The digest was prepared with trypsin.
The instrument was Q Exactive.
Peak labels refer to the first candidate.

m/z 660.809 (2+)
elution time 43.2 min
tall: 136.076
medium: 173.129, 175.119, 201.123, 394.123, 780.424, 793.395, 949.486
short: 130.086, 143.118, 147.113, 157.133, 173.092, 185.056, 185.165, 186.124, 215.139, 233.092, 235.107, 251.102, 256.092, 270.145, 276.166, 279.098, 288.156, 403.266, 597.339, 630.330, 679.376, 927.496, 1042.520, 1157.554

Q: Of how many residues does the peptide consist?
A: Number of residues: 11.

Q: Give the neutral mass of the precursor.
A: First m/z − 1.00728, then × 2: 1319.603 Da.

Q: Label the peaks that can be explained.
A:
147.113: y1
403.266: y4
679.376: y6
780.424: y7
927.496: y8
1042.520: y9
1157.554: y10
279.098: b2
394.123: b3
130.086: y1-NH3
251.102: a2
186.124: internal-GK
136.076: imm. Y

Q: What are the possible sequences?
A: {"YDDFTFEAGKK": "99%"}

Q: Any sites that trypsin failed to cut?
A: The count is 1, after K10.

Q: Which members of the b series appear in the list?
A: b2 and b3.

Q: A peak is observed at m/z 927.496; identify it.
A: m/z 927.496 is labelled y8, which refers to the last 8 residues (FTFEAGKK), charge 1+.

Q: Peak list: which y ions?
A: y1, y4, y6, y7, y8, y9 and y10.